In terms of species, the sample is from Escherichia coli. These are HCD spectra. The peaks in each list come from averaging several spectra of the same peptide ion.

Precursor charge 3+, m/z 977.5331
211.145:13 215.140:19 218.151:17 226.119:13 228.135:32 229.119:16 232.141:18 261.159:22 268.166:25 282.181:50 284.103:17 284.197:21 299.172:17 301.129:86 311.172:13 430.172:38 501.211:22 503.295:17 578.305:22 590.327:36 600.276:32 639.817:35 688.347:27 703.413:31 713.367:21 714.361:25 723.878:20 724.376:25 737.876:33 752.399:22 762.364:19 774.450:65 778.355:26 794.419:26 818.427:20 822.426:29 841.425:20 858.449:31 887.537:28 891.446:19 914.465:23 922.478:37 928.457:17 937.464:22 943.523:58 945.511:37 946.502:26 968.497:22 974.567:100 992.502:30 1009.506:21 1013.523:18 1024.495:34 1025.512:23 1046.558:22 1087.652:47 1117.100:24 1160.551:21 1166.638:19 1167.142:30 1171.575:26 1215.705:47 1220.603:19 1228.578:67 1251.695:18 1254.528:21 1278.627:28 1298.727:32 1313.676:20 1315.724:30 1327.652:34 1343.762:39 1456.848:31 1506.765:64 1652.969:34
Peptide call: YHEAVLQSVHNPVLQQLSIAISSLQR
Assignment confidence: very high, 99%
Other possibilities: none close
Mods: none
Elemental formula: C130H212N38O39
Monoisotopic mass: 2929.5774 Da
Explained intensity: 49%
Bond coverage: 19 of 25
Protein: Galactonate operon transcriptional repressor (dgoR, P31460)
Position in protein: 149-174
Fragment matches: 503.30 y4; 590.33 y5; 703.41 y6; 774.45 y7; 887.54 y8; 974.57 y9; 1087.65 y10; 1215.71 y11; 1343.76 y12; 1456.85 y13; 1652.97 y15; 1315.72 y24^2; 301.13 b2; 430.17 b3; 501.21 b4; 600.28 b5; 713.37 b6; 841.43 b7; 928.46 b8; 1278.63 b11; 639.82 b11^2; 688.35 b12^2; 737.88 b13^2; 794.42 b14^2; 858.45 b15^2; 922.48 b16^2; 943.52 y17-18^2; 1009.51 b9-18; 1013.52 b18-18^2; 284.20 int AVL; 311.17 int NPV